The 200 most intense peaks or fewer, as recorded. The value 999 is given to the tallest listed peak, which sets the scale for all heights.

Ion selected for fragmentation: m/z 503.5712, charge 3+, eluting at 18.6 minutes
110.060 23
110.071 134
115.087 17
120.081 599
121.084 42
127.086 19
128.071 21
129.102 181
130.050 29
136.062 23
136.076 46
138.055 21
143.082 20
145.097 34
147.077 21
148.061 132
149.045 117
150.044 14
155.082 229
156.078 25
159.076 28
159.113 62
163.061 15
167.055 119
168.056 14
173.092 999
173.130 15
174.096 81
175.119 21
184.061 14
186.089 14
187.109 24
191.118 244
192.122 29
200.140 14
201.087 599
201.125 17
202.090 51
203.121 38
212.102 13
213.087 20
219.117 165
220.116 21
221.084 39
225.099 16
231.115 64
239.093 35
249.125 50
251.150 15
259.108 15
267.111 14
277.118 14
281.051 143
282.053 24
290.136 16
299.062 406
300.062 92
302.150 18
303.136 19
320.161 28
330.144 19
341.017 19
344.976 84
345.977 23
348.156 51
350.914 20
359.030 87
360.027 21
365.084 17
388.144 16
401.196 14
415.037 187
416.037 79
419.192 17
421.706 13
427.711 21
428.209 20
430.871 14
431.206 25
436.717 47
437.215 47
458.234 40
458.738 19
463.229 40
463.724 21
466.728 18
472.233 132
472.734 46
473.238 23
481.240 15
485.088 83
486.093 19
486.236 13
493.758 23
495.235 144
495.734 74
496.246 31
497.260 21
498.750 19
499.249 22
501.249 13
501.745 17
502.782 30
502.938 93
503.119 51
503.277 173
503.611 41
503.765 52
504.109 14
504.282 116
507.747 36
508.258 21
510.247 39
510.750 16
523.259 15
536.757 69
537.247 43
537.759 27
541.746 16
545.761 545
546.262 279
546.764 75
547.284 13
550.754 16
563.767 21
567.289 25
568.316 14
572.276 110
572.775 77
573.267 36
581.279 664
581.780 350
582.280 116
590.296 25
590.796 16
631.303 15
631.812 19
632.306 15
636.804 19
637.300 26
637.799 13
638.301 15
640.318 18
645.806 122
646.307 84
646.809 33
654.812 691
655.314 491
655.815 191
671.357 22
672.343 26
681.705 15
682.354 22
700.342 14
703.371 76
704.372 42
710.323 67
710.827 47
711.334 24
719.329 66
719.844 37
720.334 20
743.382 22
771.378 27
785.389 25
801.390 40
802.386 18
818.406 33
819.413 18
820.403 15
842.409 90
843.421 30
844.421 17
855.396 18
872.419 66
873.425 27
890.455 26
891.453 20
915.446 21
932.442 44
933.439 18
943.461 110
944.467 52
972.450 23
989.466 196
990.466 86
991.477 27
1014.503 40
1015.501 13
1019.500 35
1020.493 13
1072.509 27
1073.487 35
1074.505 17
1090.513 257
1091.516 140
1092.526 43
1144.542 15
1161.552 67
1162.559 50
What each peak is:
| m/z | ion |
|---|---|
| 148.061 | y1 |
| 290.136 | y3 |
| 703.371 | y6 |
| 818.406 | y7 |
| 932.442 | y8 |
| 466.728 | y8(2+) |
| 989.466 | y9 |
| 495.235 | y9(2+) |
| 1161.552 | y11 |
| 581.279 | y11(2+) |
| 654.812 | y12(2+) |
| 719.329 | y13(2+) |
| 201.087 | b2 |
| 348.156 | b3 |
| 419.192 | b4 |
| 545.761 | b10(2+) |
| 645.806 | b12(2+) |
| 130.050 | y1-H2O |
| 401.196 | y7-NH3(2+) |
| 486.236 | y9-H2O(2+) |
| 572.276 | y11-H2O(2+) |
| 710.323 | y13-H2O(2+) |
| 330.144 | b3-H2O |
| 1072.509 | b10-H2O |
| 536.757 | b10-H2O(2+) |
| 537.247 | b10-NH3(2+) |
| 636.804 | b12-H2O(2+) |
| 637.300 | b12-NH3(2+) |
| 173.092 | a2 |
| 320.161 | a3 |
| 115.087 | internal-AA-CO |
| 143.082 | internal-AA |
| 159.076 | internal-TG |
| 249.125 | internal-EF-CO |
| 259.108 | internal-EF-H2O |
| 277.118 | internal-EF |
| 388.144 | internal-TGND |
| 120.081 | immonium F |
| 121.084 | immonium F isotope |
| 174.096 | a2 isotope |
| 202.090 | b2 isotope |
| 495.734 | y9(2+) isotope |
| 546.262 | b10(2+) isotope |
| 546.764 | b10(2+) 2nd isotope |
| 572.775 | y11-H2O(2+) isotope |
| 581.780 | y11(2+) isotope |
| 582.280 | y11(2+) 2nd isotope |
| 637.799 | b12-NH3(2+) isotope |
| 638.301 | b12-NH3(2+) 2nd isotope |
| 646.307 | b12(2+) isotope |
| 646.809 | b12(2+) 2nd isotope |
| 655.314 | y12(2+) isotope |
| 655.815 | y12(2+) 2nd isotope |
| 704.372 | y6 isotope |
| 710.827 | y13-H2O(2+) isotope |
| 711.334 | y13-H2O(2+) 2nd isotope |
| 819.413 | y7 isotope |
| 933.439 | y8 isotope |
| 990.466 | y9 isotope |
| 991.477 | y9 2nd isotope |
| 1162.559 | y11 isotope |
Peptide call: AEFATGNDRKEAAE
Match probability: 0.99
Competing matches: none
Modified residues: none | Error: +1.0 ppm | Backbone bonds with an ion: 12 of 13 | Species: Homo sapiens | Measured neutral mass: 1507.692 Da

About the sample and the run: Species in the dataset: Escherichia coli and Homo sapiens. Conditions of this sample: strain: A549; material: cells. Which protease was used? None; the peptides were measured undigested. Instrument: Orbitrap Exploris 480; fragmentation: HCD.